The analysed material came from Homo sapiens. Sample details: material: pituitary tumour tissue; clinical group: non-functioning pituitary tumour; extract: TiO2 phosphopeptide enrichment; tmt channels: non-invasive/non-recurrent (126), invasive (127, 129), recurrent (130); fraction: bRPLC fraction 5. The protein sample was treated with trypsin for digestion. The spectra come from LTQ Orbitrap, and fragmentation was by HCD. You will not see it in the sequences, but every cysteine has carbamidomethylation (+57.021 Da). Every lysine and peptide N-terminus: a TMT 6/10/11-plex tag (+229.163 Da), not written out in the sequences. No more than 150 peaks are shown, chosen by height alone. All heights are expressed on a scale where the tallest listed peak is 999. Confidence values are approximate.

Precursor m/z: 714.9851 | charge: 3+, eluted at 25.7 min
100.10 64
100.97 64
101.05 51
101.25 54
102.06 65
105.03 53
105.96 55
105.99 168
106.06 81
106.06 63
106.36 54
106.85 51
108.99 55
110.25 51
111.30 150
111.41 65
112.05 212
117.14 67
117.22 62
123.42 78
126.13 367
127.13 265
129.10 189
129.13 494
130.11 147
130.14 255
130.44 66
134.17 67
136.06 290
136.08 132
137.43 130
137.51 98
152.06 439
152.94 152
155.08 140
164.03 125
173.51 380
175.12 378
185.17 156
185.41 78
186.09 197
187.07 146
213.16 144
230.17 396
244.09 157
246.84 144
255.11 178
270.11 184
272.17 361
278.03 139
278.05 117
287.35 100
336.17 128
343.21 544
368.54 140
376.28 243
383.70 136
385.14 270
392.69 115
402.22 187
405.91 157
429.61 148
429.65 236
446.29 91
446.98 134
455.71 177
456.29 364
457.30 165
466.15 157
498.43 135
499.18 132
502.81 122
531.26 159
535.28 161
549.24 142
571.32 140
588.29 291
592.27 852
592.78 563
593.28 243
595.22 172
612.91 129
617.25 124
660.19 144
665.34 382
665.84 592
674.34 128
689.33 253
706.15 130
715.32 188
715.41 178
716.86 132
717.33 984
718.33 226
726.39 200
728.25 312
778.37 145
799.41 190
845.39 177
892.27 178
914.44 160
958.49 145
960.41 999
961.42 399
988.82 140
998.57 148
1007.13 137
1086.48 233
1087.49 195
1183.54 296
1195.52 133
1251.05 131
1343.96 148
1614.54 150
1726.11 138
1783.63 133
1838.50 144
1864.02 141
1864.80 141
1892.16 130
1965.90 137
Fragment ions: 102.06 -> imm. E, 126.13 -> reporter, 127.13 -> reporter, 129.13 -> reporter, 130.14 -> reporter, 175.12 -> y1, 230.17 -> tag ion, 244.09 -> internal AGD, 270.11 -> internal GDP, 272.17 -> y2, 343.21 -> y3, 385.14 -> internal DPGD, 402.22 -> b2, 456.29 -> y4, 457.30 -> y4 iso1, 499.18 -> internal PGDDN, 531.26 -> b3, 571.32 -> y5, 588.29 -> b4, 592.27 -> y11(2+), 592.78 -> y11(2+) iso1, 593.28 -> y11(2+) iso2, 689.33 -> a5, 717.33 -> b5, 718.33 -> b5 iso1, 799.41 -> y7, 845.39 -> b7, 914.44 -> y8, 960.41 -> b8, 961.42 -> b8 iso1, 1086.48 -> y10, 1087.49 -> y10 iso1, 1183.54 -> y11
Best candidate: GDEGEAGDPGDDNNDIAPR 0.99
Intensity explained: 46%
Bonds covered: 14 of 18
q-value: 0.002
Protein's organism: Homo sapiens
Neutral mass: 2141.933 Da
Residues the ladder does not order: G1-D2, A6-G7, G10-D11